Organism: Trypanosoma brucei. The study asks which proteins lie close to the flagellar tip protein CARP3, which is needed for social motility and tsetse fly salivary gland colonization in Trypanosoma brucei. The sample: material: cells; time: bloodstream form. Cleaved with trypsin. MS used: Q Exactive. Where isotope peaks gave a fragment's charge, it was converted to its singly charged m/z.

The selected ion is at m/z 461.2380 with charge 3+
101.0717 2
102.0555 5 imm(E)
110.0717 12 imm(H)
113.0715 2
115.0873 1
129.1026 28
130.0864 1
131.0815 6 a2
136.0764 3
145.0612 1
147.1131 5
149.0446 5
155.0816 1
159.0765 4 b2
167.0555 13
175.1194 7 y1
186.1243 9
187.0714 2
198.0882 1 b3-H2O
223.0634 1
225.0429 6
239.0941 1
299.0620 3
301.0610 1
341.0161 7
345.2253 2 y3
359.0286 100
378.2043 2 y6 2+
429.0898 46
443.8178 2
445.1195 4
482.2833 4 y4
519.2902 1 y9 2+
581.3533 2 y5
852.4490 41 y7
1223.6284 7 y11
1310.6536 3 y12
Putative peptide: ASGEGKPC(pam)VHVAR (90%)
Mods: propionamide on C8 | Molecular formula: C57H96N20O18S | Theoretical neutral mass: 1380.6932 Da | Error: -0.8 ppm | Explained intensity: 28% | Protein: Inosine-adenosine-guanosine-nucleoside hydrolase (Tb03.27C5.420, Q57ZL6) | Location: 297-309 | Residues whose order the peaks leave open: G3-E4, G5-K6, V11-A12